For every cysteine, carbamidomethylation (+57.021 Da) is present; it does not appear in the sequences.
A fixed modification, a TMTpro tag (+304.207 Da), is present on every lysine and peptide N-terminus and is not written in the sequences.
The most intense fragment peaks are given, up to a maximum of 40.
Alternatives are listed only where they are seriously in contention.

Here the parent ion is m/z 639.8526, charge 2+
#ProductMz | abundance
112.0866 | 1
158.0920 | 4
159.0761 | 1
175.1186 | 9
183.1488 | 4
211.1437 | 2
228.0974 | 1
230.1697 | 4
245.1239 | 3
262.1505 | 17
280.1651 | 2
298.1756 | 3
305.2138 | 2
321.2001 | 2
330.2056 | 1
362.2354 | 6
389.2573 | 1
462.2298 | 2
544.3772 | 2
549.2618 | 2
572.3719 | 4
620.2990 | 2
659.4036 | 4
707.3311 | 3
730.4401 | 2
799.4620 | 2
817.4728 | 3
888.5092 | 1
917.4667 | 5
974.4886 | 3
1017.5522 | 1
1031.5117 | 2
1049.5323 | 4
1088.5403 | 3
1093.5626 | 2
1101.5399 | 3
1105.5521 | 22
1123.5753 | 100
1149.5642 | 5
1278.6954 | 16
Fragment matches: {"175.12": "y1", "262.15": "y2", "462.23": "y4", "549.26": "y5", "620.30": "y6", "707.33": "y7", "917.47": "y9", "362.24": "b1", "572.37": "b3", "659.40": "b4", "730.44": "b5", "817.47": "b6", "888.51": "b7", "1017.55": "b8", "158.09": "y1-NH3", "245.12": "y2-NH3", "799.46": "b6-H2O", "544.38": "a3", "1278.70": "precursor", "280.17": "PLS-H2O internal", "298.18": "PLS internal", "112.09": "imm R-NH3", "305.21": "cleaved tag"}
Leading candidate: GPLSASAESR
Match confidence: 99%
Mods: only the fixed ones; Theoretical neutral mass: 1277.6900 Da; Error: +0.5 ppm; Share of listed intensity explained: 38%; Cleavages seen: 8 of 9; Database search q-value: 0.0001; Protein's organism: Mus musculus; Neutral mass: 1277.691 Da; Residues the ladder does not order: P2-L3

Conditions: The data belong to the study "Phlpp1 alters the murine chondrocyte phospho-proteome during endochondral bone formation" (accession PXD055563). The material is from Mus musculus. enzyme=trypsin. The spectra were recorded on Orbitrap Fusion Lumos.